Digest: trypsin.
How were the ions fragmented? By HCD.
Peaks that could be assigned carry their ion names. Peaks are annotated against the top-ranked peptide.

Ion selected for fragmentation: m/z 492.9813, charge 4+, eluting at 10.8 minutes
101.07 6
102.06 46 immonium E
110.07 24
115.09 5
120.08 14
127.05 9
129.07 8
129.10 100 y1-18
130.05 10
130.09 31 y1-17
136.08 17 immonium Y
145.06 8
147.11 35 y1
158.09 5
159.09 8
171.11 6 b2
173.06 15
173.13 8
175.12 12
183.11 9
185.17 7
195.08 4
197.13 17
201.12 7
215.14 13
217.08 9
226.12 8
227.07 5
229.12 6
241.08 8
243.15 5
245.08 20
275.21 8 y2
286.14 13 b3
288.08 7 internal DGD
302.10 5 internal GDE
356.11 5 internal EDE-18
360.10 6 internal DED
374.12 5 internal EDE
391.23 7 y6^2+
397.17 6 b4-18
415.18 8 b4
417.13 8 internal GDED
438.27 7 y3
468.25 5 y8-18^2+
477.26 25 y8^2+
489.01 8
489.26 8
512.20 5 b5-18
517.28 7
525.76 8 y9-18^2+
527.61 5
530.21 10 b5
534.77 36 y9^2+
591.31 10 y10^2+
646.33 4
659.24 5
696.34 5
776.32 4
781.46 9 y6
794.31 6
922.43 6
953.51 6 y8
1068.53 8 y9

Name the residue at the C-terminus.
K = lysine.

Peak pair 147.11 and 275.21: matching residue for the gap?
A residue mass of 128.09, that of lysine (K), matches the observed gap of 128.10.

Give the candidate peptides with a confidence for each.
* LGDEDEEIDGDTNKYKK [99%]

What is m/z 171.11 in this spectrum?
At m/z 171.11 the ion is b2, which denotes the first 2 residues (LG), charge 1+.

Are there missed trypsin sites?
The peptide has 2, after K14 and K16.

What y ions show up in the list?
y1, y2, y3, y6, y8, y9 and y10.

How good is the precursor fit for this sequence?
m/z (calc) = 492.9813; error = +0.1 ppm.